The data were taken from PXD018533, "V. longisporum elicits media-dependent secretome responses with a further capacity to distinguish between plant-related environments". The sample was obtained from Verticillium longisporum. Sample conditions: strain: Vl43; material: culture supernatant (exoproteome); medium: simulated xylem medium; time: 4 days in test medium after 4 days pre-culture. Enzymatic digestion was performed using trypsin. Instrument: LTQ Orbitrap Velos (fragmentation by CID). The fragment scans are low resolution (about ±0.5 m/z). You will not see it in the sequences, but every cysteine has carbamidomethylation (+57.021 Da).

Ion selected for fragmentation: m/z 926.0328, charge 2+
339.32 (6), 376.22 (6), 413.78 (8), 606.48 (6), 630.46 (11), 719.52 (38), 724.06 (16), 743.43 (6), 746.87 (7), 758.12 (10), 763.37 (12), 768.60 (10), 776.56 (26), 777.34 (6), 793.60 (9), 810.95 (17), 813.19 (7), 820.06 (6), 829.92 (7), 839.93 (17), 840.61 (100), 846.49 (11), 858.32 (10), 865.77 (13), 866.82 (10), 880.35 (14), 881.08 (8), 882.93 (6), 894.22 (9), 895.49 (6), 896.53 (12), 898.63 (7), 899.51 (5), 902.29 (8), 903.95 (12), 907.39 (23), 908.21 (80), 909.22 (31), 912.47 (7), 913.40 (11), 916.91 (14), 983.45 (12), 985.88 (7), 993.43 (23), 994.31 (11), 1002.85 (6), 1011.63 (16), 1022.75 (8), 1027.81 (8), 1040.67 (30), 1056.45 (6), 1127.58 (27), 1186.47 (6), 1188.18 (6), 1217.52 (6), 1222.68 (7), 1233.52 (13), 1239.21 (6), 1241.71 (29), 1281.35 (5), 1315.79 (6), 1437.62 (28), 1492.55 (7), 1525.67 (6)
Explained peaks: y8 = 840.61 | y14²⁺ = 719.52 | y10 = 1040.67 | y12 = 1241.71 | y14 = 1437.62 | y11 = 1127.58 | y15²⁺ = 776.56 | b10-H2O = 993.43 | b10 = 1011.63 | precursor-H2O²⁺ = 916.91 | y6 = 630.46 | b10-H2O M+1 = 994.31 | b9 = 912.47 | y7 = 743.43 | y16²⁺ = 820.06 | b9-NH3 = 895.49
Candidate: VISNPVNSTVPIAAEVLK
Certainty: 0.99
Bond coverage: 10 of 17; Cleavage: one end was not made by the enzyme; Order not fixed by the main ion series: V1-I2, P5-V6, A13-K18